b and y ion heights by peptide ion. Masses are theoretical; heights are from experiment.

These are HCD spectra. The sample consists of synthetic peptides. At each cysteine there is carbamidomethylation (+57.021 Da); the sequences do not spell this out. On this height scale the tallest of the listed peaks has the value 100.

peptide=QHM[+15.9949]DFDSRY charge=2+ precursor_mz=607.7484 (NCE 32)
182.081 4 y1
266.125 9 b2
425.214 100 y3
517.211 15 b8 2+
540.241 17 y4
543.719 14 y8 2+
687.310 29 y5
802.337 44 y6
949.372 36 y7

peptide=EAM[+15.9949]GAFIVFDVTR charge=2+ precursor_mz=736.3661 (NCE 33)
175.119 22 y1
201.087 7 b2
276.167 6 y2
348.122 9 b3
375.235 24 y3
405.144 6 b4
476.181 9 b5
490.262 14 y4
637.330 43 y5
736.399 100 y6
849.483 63 y7
996.551 91 y8
1067.588 19 y9
1124.610 46 y10

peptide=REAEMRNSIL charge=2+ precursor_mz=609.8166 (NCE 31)
132.102 13 y1
286.151 16 b2
387.190 55 b6 2+
444.211 42 b7 2+
486.231 100 b4
487.727 40 b8 2+
544.269 56 b9 2+
617.271 34 b5
733.403 98 y6
862.445 15 y7
933.482 47 y8
1062.525 68 y9

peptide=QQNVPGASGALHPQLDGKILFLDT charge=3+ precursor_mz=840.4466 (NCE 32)
120.066 2 y1
235.092 13 y2
257.124 59 b2
348.177 8 y3
371.167 69 b3
470.236 35 b4
495.245 11 y4
608.329 12 y5
680.380 7 y12 2+
693.350 8 b14 2+
748.909 3 y13 2+
835.916 16 b17 2+
840.970 15 y15 2+
869.480 3 y16 2+
906.529 14 y8
912.996 6 y17 2+
948.515 9 y18 2+
977.026 11 y19 2+
1021.556 3 y9
1025.552 100 y20 2+
1132.108 4 y22 2+
1262.699 5 y11
1359.752 36 y12
1496.811 7 y13

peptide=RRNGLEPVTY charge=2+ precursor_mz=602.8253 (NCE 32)
182.081 36 y1
283.129 73 y2
299.183 6 b5 2+
313.210 3 b2
363.704 100 b6 2+
412.230 50 b7 2+
427.252 5 b3
461.764 61 b8 2+
479.250 35 y4
512.288 41 b9 2+
597.358 8 b5
726.401 38 b6
922.522 9 b8
1048.542 3 y9

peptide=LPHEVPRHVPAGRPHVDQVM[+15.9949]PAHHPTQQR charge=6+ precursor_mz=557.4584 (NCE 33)
175.119 7 y1
211.144 7 b2
303.178 2 y2
315.172 20 y5 2+
348.203 3 b3
357.853 5 y9 3+
383.701 13 y6 2+
406.865 2 y10 3+
431.236 5 y3
452.231 20 y7 2+
483.767 2 b8 2+
487.749 5 y8 2+
532.284 8 y4
533.301 7 b9 2+
536.276 100 y9 2+
560.978 5 b15 3+
576.314 3 b5
609.793 18 y10 2+
629.337 70 y5
632.343 17 b17 3+
659.328 4 y11 2+
675.029 28 b18 3+
708.052 7 b19 3+
723.357 2 y12 2+
759.047 2 y20 3+
766.395 18 y6
829.468 2 b7
903.454 3 y7
1012.040 2 b18 2+

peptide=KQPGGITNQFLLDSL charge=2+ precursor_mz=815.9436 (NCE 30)
132.102 17 y1
219.134 100 y2
257.161 45 b2
334.161 33 y3
398.719 5 b8 2+
411.235 12 b4
447.245 23 y4
462.749 40 b9 2+
468.257 8 b5
536.283 66 b10 2+
560.329 14 y5
581.341 36 b6
592.825 67 b11 2+
649.367 29 b12 2+
682.388 18 b7
706.880 17 b13 2+
707.397 20 y6
750.396 17 b14 2+
796.431 25 b8
835.456 5 y7
924.490 62 b9
1071.558 81 b10
1184.642 88 b11
1297.726 27 b12
1374.726 19 y13
1412.753 10 b13

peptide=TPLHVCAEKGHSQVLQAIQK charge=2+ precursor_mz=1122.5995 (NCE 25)
449.251 15 b4
548.319 16 b5
587.351 16 y5
928.975 21 b17 2+
967.007 28 y17 2+
985.517 100 b18 2+
1014.594 20 y9
1023.549 48 y18 2+
1036.524 14 b9
1049.547 62 b19 2+
1208.675 21 y11
1230.605 12 b11
1544.764 15 b14
1657.848 13 b15
1696.880 20 y15
1795.948 14 y16

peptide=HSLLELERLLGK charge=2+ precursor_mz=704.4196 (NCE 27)
147.113 11 y1
204.134 33 y2
225.098 100 b2
317.218 15 y3
338.182 31 b3
430.302 7 y4
451.266 33 b4
489.772 5 b8 2+
546.314 19 b9 2+
580.309 27 b5
586.404 19 y5
592.374 3 y10 2+
602.856 67 b10 2+
631.367 52 b11 2+
635.890 54 y11 2+
693.393 10 b6
715.446 17 y6
822.436 14 b7
828.530 33 y7
957.573 51 y8
978.537 7 b8
1070.657 58 y9
1091.621 10 b9
1183.741 77 y10
1204.705 29 b10
1261.726 13 b11
1270.773 51 y11

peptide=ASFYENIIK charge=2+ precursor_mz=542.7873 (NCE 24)
147.113 15 y1
159.076 28 b2
260.197 9 y2
306.145 6 b3
373.281 3 y3
390.219 2 y6 2+
463.753 71 y7 2+
469.208 2 b4
487.324 10 y4
507.269 12 y8 2+
598.251 1 b5
616.366 49 y5
712.294 1 b6
779.430 100 y6
825.378 4 b7
926.498 69 y7
938.462 3 b8
1013.530 14 y8

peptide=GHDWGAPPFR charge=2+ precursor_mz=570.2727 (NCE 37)
175.119 19 y1
195.088 100 b2
310.115 49 b3
322.187 2 y2
361.156 1 b7 2+
419.240 7 y3
496.194 2 b4
516.293 47 y4
541.762 2 y9 2+
587.330 10 y5
624.253 5 b6
644.352 47 y6
830.431 58 y7
945.458 41 y8

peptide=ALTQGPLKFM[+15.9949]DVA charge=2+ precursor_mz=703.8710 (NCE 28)
185.128 100 b2
189.123 19 y2
286.176 42 b3
304.150 3 y3
414.235 11 b4
451.186 3 y4
468.747 4 y8 2+
471.256 24 b5
478.782 4 b9 2+
568.309 3 b6
598.254 6 y5
609.813 57 b11 2+
611.810 3 y11 2+
659.347 7 b12 2+
681.393 12 b7
726.349 25 y6
809.488 8 b8
839.433 3 y7
936.486 45 y8
956.556 11 b9
993.507 76 y9
1103.592 20 b10
1121.566 6 y10
1218.619 30 b11
1222.614 16 y11

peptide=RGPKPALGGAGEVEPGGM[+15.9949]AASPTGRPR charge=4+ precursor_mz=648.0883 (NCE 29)
175.119 2 y1
214.130 1 b2
268.669 3 b5 2+
272.172 3 y2
304.187 9 b6 2+
342.201 2 y6 2+
360.729 36 b7 2+
385.717 2 y7 2+
389.240 14 b8 2+
417.751 7 b9 2+
421.236 1 y8 2+
424.216 28 y13 3+
439.278 27 b4
453.269 26 b10 2+
456.754 3 y9 2+
481.780 8 b11 2+
500.253 1 y15 3+
530.272 1 y10 2+
546.301 40 b12 2+
558.783 1 y11 2+
587.293 7 y12 2+
595.836 23 b13 2+
607.367 6 b6
623.967 1 y20 3+
635.820 100 y13 2+
636.320 65 b21 3+
660.357 32 b14 2+
661.662 2 y21 3+
683.395 3 y6
700.341 26 y14 2+
708.883 1 b15 2+
717.692 3 y23 3+
720.452 5 b7
749.875 22 y15 2+
765.905 2 b17 2+
770.427 1 y7
777.473 2 b8
814.396 7 y16 2+
842.907 26 y17 2+
874.941 5 b19 2+
878.426 6 y18 2+
905.532 2 b10
906.937 10 y19 2+
935.447 23 y20 2+
991.989 4 y21 2+
1027.508 1 y22 2+
1190.664 2 b13
1319.707 4 b14

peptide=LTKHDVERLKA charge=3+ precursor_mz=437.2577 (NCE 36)
215.139 5 b2
218.150 5 y2
298.164 1 b5 2+
331.234 2 y3
343.234 1 b3
358.227 3 y6 2+
415.740 2 y7 2+
484.270 100 y8 2+
487.335 9 y4
490.270 3 b8 2+
548.317 10 y9 2+
595.320 4 b5
598.841 9 y10 2+
616.378 20 y5
715.446 44 y6
830.473 80 y7
967.532 36 y8